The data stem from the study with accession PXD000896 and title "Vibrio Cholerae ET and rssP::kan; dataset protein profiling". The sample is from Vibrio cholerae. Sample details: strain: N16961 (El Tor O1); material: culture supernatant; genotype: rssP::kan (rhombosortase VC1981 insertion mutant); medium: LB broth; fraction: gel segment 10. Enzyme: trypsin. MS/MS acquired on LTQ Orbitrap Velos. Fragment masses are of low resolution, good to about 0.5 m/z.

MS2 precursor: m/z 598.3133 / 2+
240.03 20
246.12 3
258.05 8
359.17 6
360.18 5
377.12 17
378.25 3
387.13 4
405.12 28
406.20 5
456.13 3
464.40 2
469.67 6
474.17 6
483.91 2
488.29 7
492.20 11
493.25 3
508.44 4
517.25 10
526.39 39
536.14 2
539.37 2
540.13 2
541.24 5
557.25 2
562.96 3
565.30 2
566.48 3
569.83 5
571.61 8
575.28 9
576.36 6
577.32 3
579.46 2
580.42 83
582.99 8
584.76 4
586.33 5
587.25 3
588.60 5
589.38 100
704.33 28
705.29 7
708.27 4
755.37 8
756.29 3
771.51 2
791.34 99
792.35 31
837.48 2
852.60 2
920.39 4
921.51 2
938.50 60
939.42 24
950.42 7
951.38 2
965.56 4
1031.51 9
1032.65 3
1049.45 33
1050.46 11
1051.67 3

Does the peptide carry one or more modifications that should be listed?
No modifications to list.

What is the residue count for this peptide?
Number of residues: 11.

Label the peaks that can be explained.
246.12 y(2) | 359.17 y(3) | 488.29 y(4) | 704.33 y(6) | 791.34 y(7) | 938.50 y(8) | 469.67 y(8)^2 | 526.39 y(9)^2 | 569.83 y(10)^2 | 258.05 b(3) | 405.12 b(4) | 492.20 b(5) | 708.27 b(7) | 950.42 b(9) | 1049.45 b(10) | 586.33 y(5)-NH3 | 920.39 y(8)-H2O | 517.25 y(9)-H2O^2 | 240.03 b(3)-H2O | 387.13 b(4)-H2O | 474.17 b(5)-H2O | 575.28 b(6)-H2O | 1031.51 b(10)-H2O | 377.12 a(4) | 589.38 prec-H2O^2 | 406.20 b(4) isotope | 493.25 b(5) isotope | 705.29 y(6) isotope | 792.35 y(7) isotope | 921.51 y(8)-H2O isotope | 939.42 y(8) isotope | 951.38 b(9) isotope | 1032.65 b(10)-H2O isotope | 1050.46 b(10) isotope

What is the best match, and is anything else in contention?
GSLFSTDELVK
Estimated probability: 0.99
Next best: none found

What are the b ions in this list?
b3, b4, b5, b7, b9 and b10.

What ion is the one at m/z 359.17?
What appears at m/z 359.17 is y(3), namely the last 3 residues (LVK), charge 1+.

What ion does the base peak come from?
Peak at m/z 589.38, assigned prec-H2O^2: the whole peptide after loss of water.